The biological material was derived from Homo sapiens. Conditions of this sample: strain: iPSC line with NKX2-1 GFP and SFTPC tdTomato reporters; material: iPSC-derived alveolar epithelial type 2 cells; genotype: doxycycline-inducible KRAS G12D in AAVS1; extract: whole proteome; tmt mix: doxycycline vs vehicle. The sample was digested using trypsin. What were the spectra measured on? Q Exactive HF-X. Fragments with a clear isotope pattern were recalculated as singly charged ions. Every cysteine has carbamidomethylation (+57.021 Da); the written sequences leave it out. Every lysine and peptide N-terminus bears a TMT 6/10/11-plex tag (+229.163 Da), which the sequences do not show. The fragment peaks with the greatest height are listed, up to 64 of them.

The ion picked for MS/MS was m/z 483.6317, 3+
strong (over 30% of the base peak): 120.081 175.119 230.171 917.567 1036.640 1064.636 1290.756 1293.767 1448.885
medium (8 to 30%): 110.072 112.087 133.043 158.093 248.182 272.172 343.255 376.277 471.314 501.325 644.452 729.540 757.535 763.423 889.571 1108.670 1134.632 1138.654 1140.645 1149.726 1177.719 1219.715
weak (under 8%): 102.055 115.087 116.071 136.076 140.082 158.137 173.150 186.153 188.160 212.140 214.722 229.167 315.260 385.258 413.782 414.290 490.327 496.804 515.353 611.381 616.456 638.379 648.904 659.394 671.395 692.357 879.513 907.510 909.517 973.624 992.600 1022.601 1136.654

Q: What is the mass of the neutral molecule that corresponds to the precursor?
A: 1447.873 Da, obtained as 3 × (m/z − 1.00728).

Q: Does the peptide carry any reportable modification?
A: None to report.

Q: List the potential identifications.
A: {"GKICFIPR": "99%"}

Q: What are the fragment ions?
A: 112.087 immonium R-NH3, 120.081 immonium F, 133.043 immonium C(cam), 158.093 y1-NH3, 175.119 y1, 230.171 cleaved tag, 272.172 y2, 385.258 y3, 616.456 a2, 644.452 b2, 692.357 y5, 729.540 a3, 757.535 b3, 889.571 a4, 917.567 b4, 1036.640 a5, 1064.636 b5, 1149.726 a6, 1177.719 b6, 1448.885 prec

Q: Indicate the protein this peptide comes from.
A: 5-formyltetrahydrofolate cyclo-ligase (MTHFS, P49914), residues 75 to 82.